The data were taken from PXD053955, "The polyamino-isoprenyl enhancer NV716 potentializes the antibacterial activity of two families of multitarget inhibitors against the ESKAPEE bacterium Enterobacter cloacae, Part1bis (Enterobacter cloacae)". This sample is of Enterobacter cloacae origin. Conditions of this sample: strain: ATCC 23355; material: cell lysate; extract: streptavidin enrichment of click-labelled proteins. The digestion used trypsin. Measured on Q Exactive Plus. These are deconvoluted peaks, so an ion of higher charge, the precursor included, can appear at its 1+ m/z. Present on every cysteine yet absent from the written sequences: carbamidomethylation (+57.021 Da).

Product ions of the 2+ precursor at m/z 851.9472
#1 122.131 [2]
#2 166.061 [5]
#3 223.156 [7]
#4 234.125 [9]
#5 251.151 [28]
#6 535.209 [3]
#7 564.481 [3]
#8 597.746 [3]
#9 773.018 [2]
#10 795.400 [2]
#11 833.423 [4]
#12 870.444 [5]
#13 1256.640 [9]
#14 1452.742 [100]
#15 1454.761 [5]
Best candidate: LHPVSAEVAEHVTASR
Confidence in the match: strong
Mods: none
Chemical formula: C73H119N23O24
Calculated mass: 1701.8798 Da
Mass error: +0.0 ppm
Share of listed intensity explained: 81%
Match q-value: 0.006
Taxon: Enterobacter cloacae
Neutral mass: 1701.880 Da
Ion assignments: 223.156 (a2), 251.151 (b2), 795.400 (y15++), 870.444 (y8), 1256.640 (y12), 1452.742 (y14)